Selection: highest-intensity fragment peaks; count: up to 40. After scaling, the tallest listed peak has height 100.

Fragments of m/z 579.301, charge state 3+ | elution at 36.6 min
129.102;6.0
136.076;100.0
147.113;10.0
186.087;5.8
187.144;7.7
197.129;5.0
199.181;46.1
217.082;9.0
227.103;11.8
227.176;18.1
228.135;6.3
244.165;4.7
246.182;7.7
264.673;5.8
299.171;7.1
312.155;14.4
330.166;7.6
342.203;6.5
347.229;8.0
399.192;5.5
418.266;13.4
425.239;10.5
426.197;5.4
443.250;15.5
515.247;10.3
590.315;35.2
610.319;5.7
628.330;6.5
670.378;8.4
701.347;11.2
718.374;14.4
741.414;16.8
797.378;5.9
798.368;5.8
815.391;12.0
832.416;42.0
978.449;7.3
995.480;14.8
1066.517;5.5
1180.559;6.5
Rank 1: IIDTINAYNQGDATVK [99%]
Theoretical neutral mass: 1734.8788 Da | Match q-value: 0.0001 | From protein: Sll1784 protein (sll1784, P73601) | Protein positions: 250-265 | Organism: Synechocystis sp.
Peak identities: 147.113 -> y1+, 246.182 -> y2+, 347.229 -> y3+, 418.266 -> y4+, 590.315 -> y6+, 718.374 -> y7+, 832.416 -> y8+, 995.480 -> y9+, 1066.517 -> y10+, 1180.559 -> y11+, 227.176 -> b2+, 342.203 -> b3+, 443.250 -> b4+, 670.378 -> b6+, 741.414 -> b7+, 129.102 -> y1-H2O+, 701.347 -> y7-NH3+, 815.391 -> y8-NH3+, 978.449 -> y9-NH3+, 425.239 -> b4-H2O+, 199.181 -> a2+, 186.087 -> int(NA), 217.082 -> int(DT), 228.135 -> int(IN), 299.171 -> int(INA), 312.155 -> int(IDT-H2O), 330.166 -> int(IDT), 136.076 -> imm Y

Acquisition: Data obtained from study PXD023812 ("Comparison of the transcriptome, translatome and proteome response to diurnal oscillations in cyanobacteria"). This sample is of Synechocystis sp. PCC 6803 substr. GT-I origin. Recorded for this sample: strain: PCC 6803 substrain GT-I; material: cells; medium: BG-11; setting: turbidostat photobioreactor, artificial day-night light regime, 7% CO2. The sample was digested using trypsin. Spectra were recorded on Q Exactive HF using HCD fragmentation.